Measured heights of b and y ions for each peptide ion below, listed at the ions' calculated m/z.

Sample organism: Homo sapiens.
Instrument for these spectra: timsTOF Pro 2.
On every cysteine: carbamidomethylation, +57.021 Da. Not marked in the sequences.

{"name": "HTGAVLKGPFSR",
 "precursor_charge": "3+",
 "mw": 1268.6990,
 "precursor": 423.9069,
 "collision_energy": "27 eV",
 "mzs": [239.114, 346.198, 367.172, 402.740, 409.219, 466.241, 506.272, 563.294, 579.325, 691.389, 804.473, 974.578],
 "intensities": [26.49, 21.01, 30.13, 26.03, 16.89, 49.32, 18.26, 100.00, 10.05, 5.02, 16.44, 19.63],
 "label": ["b2", "y6^2", "b4", "y7^2", "y3", "b5", "y4", "y5", "b6", "y6", "y7", "y9"]}

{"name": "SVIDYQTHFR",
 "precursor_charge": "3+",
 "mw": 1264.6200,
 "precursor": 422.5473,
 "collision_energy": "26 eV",
 "mzs": [230.127, 415.219, 459.246, 483.725, 560.294, 688.353, 851.416, 966.443],
 "intensities": [51.32, 14.48, 50.00, 85.55, 31.57, 100.00, 69.73, 14.48],
 "label": ["y3^2", "b4", "y3", "y7^2", "y4", "y5", "y6", "y7"]}

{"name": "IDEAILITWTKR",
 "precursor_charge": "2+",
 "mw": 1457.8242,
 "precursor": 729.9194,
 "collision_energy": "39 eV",
 "mzs": [229.118, 303.214, 358.161, 404.262, 429.198, 542.282, 590.341, 655.366, 691.389, 804.473, 917.557, 1030.641, 1101.678, 1230.720, 1345.747],
 "intensities": [70.36, 46.61, 22.88, 22.03, 94.92, 75.44, 49.15, 53.37, 70.36, 100.00, 55.91, 77.98, 20.34, 19.49, 9.32],
 "label": ["b2", "y2", "b3", "y3", "b4", "b5", "y4", "b6", "y5", "y6", "y7", "y8", "y9", "y10", "y11"]}